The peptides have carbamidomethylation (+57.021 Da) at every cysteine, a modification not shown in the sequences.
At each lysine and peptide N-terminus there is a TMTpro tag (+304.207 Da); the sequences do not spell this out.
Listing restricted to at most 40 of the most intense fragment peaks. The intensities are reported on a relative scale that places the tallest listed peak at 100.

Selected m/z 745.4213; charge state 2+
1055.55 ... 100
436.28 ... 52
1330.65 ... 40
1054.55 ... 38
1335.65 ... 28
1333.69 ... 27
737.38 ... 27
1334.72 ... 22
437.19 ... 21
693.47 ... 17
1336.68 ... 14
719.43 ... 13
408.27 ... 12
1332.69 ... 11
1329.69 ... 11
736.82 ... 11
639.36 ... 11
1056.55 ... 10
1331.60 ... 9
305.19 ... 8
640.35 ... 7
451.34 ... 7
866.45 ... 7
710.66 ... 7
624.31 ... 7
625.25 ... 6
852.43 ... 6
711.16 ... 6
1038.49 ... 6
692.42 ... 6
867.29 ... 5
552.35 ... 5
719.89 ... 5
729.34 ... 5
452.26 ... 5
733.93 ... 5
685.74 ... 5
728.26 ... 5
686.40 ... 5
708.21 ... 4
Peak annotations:
m/z 451.34: y_1
m/z 552.35: y_2
m/z 639.36: y_3
m/z 1054.55: y_7
m/z 436.28: b_1
m/z 686.40: b_4-18
m/z 408.27: a_1
m/z 737.38: p-17^2+
m/z 437.19: b_1 isotope
Peptide call: MPNGFSTK, probability 0.98
Mods: only the fixed ones
Molecular formula: C54[13C]14H110N12[15N]4O18S
Calculated mass: 1488.8256 Da
Intensity explained: 30%
Cleavages seen: 4 of 7
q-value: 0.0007
Protein match: Oligopeptide ABC transporter, periplasmic oligopeptide-binding protein OppA (KY5_5630, A0A291QGG7)
Protein positions: 410-417
Organism: Streptomyces formicae
Neutral mass: 1488.828 Da
Stretches of unproven order: P2-F5

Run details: Sample from Streptomyces formicae. Sample details: material: whole-cell biomass; medium: SFM agar; time: 5 days growth. Protease used: trypsin. Fragmentation was carried out by CID, with Orbitrap Eclipse as the instrument. MS2 resolution: low (0.5 m/z tolerance).